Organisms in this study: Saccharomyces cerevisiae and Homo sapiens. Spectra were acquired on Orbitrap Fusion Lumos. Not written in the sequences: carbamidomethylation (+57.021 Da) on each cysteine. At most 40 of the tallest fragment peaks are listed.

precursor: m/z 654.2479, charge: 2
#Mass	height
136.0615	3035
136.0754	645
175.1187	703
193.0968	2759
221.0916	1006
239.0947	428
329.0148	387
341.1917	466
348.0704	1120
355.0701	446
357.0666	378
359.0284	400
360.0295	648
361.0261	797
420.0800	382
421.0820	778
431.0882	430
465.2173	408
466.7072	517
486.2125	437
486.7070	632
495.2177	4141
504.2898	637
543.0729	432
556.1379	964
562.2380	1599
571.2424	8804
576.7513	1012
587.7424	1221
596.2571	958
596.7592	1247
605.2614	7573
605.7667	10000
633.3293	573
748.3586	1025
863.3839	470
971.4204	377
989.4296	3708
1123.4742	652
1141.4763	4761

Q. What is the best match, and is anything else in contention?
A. GYGS[+79.9663]DDENSKR [very strong]

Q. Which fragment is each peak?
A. 175.1187 y1, 504.2898 y4, 633.3293 y5, 748.3586 y6, 863.3839 y7, 221.0916 b2, 466.7072 y8-H3PO4 2+, 989.4296 y9-H3PO4, 495.2177 y9-H3PO4 2+, 576.7513 y10-H3PO4 2+, 193.0968 a2, 605.2614 precursor-H3PO4 2+, 136.0754 Y immonium, 605.7667 precursor-H3PO4 2+ isotope

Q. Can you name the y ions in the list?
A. y1, y4, y5, y6 and y7.

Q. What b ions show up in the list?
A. b2.

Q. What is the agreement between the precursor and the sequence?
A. Error -1.1 ppm vs. calculated m/z 654.2486.

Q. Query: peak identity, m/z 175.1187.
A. It is y1 at m/z 175.1187: the last residue (R), charge 1+.